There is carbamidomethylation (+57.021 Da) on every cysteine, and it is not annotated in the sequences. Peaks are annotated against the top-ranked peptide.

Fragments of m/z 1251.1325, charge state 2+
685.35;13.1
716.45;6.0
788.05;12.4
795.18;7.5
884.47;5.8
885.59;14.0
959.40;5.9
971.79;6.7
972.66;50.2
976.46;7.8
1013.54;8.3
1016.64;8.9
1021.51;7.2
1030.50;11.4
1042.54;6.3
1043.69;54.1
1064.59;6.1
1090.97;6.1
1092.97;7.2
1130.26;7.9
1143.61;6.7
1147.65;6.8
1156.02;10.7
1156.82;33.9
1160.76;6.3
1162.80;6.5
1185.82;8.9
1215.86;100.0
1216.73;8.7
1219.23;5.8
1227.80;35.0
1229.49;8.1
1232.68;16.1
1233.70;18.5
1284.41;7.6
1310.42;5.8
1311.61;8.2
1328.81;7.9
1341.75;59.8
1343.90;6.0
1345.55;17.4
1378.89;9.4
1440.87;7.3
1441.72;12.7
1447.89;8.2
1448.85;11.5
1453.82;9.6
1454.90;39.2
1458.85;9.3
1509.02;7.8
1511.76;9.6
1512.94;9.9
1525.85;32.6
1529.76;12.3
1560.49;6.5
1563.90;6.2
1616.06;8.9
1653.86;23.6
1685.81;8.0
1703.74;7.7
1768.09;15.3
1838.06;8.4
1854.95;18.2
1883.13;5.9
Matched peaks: 685.35 y_7 | 885.59 y_9 +SI | 972.66 y_10 +S | 1043.69 y_11 +A | 1156.82 y_12 +L | 1227.80 y_13 +A | 1341.75 y_14 +N | 1454.90 y_15 +L | 1525.85 y_16 +A | 1653.86 y_17 +Q | 1768.09 y_18 +N | 884.47 y_18^2 | 1854.95 y_19 +S | 1064.59 y_21^2 +IC | 1215.86 y_24^2 +TSN | 976.46 b_9 | 1160.76 b_11 +AL | 1345.55 b_13 +NA | 1458.85 b_14 +L | 1529.76 b_15 +A | 1703.74 b_17 +SS | 1509.02 y_16-NH3 | 1838.06 y_19-NH3 | 716.45 b_7-H2O | 959.40 b_9-NH3 | 1030.50 b_10-NH3 | 1143.61 b_11-NH3 | 1328.81 b_13-NH3 | 1440.87 b_14-H2O | 1441.72 b_14-NH3 | 1511.76 b_15-H2O | 1685.81 b_17-H2O
Leading candidate: ATSNICSNQALNALASSIAMSALGK[+8.0142], 99%
Precursor error: -0.0 ppm
Share of listed intensity explained: 71%
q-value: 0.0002
Taxon: Staphylococcus aureus
Precursor neutral mass: 2500.250 Da

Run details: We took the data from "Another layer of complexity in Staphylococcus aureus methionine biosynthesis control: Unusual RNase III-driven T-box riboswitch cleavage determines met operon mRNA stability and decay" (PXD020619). The specimen is from Staphylococcus aureus subsp. aureus str. Newman. Sample conditions: strain: Newman; material: cells; medium: chemically defined medium without methionine; treatment: methionine addition after methionine deprivation; dose: 10 mM methionine. Digestion was done with trypsin. Fragment tolerance: 0.5 m/z.